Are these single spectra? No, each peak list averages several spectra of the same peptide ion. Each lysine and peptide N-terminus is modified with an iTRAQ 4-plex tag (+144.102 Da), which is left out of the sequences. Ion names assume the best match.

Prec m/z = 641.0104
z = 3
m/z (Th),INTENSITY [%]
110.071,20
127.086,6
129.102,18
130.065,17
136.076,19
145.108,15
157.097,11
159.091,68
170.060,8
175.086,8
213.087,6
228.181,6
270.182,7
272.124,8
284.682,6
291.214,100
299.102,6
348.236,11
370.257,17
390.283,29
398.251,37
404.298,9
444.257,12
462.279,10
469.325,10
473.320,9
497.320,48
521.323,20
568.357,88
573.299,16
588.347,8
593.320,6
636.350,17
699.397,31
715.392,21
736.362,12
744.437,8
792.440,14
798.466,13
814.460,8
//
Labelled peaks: 291.214 -> y1 +K; 390.283 -> y2 +V; 521.323 -> y3 +M; 636.350 -> y4 +D; 792.440 -> y6 +GV; 398.251 -> b3 +GPV; 497.320 -> b4 +V; 568.357 -> b5 +A; 699.397 -> b6 +M; 798.466 -> b7 +V; 370.257 -> a3; 469.325 -> a4; 129.102 -> int(GV-28); 157.097 -> int(GV); 270.182 -> int(VVA); 272.124 -> int(GVD); 159.091 -> imm W; 145.108 -> intact tag
Interpretation: GPVVAMVW(+15.99)EGVDMVK - 55% or GPVVAM(+15.99)VWEGVDMVK - 40%
The site of the modification is ambiguous.

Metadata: The sample was obtained from Plasmodium falciparum. Fragmented by HCD.